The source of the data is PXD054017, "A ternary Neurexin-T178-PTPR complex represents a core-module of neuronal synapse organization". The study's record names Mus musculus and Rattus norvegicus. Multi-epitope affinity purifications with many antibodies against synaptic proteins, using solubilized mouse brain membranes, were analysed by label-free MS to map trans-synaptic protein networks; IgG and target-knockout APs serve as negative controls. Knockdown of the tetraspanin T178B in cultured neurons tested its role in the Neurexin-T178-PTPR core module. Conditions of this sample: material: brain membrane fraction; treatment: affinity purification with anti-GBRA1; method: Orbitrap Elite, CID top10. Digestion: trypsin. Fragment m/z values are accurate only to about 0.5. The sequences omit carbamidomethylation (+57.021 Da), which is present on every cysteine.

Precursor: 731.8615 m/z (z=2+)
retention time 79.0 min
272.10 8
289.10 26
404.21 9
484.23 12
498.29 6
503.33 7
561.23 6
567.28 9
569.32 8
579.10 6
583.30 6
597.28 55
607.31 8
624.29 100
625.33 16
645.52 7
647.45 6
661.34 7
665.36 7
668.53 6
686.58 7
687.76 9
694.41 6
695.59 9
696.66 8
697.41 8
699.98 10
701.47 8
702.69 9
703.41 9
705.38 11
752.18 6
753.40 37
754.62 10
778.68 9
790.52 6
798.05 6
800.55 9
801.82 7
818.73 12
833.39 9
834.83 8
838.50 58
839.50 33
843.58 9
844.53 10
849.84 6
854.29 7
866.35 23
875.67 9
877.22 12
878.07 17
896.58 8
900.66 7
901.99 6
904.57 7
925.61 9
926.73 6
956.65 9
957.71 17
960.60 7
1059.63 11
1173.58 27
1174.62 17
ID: (+27.99)-ILDNLLEGYDNR
Posterior probability: 0.90
PTMs: formylation on the N-terminus
Chemical formula: C63H99N17O23
Matched intensity: 40%
Backbone bonds with an ion: 8 of 11
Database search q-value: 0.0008
What each peak is: y2-NH3+ 272.10, y2+ 289.10, y3+ 404.21, b4+ 484.23, y4+ 567.28, a5+ 569.32, b5+ 597.28, y5-NH3+ 607.31, y5+ 624.29, y5+ isotope 625.33, y11++ 661.34, y6+ 753.40, y7+ 866.35, b8+ 896.58, b9+ 1059.63